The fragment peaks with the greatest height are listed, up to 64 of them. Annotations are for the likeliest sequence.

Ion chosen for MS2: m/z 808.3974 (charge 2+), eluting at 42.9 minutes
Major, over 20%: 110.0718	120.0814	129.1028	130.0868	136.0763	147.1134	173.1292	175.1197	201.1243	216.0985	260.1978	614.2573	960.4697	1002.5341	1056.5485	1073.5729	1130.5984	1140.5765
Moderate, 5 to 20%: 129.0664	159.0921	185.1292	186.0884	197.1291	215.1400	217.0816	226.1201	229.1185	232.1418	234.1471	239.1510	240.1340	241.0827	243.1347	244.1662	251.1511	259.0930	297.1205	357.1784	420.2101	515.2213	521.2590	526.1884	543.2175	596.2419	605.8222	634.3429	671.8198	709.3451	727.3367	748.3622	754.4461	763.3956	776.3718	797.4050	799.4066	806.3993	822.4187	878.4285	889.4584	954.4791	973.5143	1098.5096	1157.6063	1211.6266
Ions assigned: 147.1134 y1 +K, 260.1978 y2 +L, 776.3718 y6, 889.4584 y7 +L, 1002.5341 y8 +I, 1073.5729 y9 +A, 605.8222 y10^2 +H, 259.0930 b2 +EE, 543.2175 b4 +FH, 614.2573 b5 +A, 727.3367 b6 +I, 1098.5096 b9 +LEE, 129.1028 y1-H2O, 130.0868 y1-NH3, 1056.5485 y9-NH3, 241.0827 b2-H2O, 596.2419 b5-H2O, 822.4187 b7-H2O, 799.4066 prec-H2O^2, 110.0718 imm H, 120.0814 imm F
Top candidate: EEFHAILEEEELK
Probability correct: 0.99
Molecular formula: C72H110N16O26 | Calculated monoisotopic mass: 1614.7777 Da | Precursor mass error: +1.6 ppm | Matched intensity: 47% | Backbone bonds with an ion: 9 of 12 | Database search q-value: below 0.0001 | Observed mass: 1614.780 Da

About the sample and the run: Cleaved with trypsin. Precursors were fragmented using HCD.